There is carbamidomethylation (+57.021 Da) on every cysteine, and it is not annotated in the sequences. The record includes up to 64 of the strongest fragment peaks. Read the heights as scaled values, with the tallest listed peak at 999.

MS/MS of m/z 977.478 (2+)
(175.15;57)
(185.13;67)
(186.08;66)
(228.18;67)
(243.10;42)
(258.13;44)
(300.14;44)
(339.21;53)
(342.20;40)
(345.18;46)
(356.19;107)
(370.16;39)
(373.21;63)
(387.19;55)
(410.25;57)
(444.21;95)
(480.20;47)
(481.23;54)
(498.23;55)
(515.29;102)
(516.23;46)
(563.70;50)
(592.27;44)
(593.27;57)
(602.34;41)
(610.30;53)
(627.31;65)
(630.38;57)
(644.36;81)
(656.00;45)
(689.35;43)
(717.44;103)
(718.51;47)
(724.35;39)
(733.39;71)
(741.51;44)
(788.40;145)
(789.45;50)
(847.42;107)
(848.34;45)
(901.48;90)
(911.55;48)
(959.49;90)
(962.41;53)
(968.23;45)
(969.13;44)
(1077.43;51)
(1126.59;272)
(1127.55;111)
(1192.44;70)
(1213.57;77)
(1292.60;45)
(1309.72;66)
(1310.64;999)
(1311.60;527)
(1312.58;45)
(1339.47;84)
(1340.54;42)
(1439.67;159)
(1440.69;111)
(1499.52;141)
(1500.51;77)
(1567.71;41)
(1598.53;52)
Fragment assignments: y1 +R(+10) at 185.13 | y3 +ST at 373.21 | y4 +A at 444.21 | y6 +SV at 630.38 | y7 +S at 717.44 | y8 +A at 788.40 | y9 +L at 901.48 | y11 +PQ at 1126.59 | y11^2 at 563.70 | y12 +S at 1213.57 | y13 +P at 1310.64 | y13^2 at 656.00 | y14 +E at 1439.67 | y15 +Q at 1567.71 | b2 +AN at 186.08 | b3 +N at 300.14 | b4 +S at 387.19 | b6 +QE at 644.36 | y3-17 at 356.19 | y13-18 at 1292.60 | b4-17 at 370.16 | b5-17 at 498.23 | b6-17 at 627.31 | b7-17 at 724.35 | b5 or y10^2 at 515.29 | y7 M+1 at 718.51 | y8 M+1 at 789.45 | y11 M+1 at 1127.55 | y13 M+1 at 1311.60 | y14 M+1 at 1440.69
Rank 1: ANNSQEPSPQLASSVASTR(+10)
Probability: 0.99
Other candidates: n/a
Formula: C72[13C]6H130N22[15N]4O32
Matched intensity: 66%
Backbone bonds with an ion: 14 of 18
Order not shown by the fragments: A1-N2, P9-Q10, S14-V15, S17-T18

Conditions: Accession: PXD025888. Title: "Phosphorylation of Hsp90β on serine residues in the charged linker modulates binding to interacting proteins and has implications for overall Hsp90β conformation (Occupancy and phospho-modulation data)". Organism of origin: Homo sapiens. Acquisition instrument: Orbitrap Fusion. Fragment tolerance: 0.5 m/z.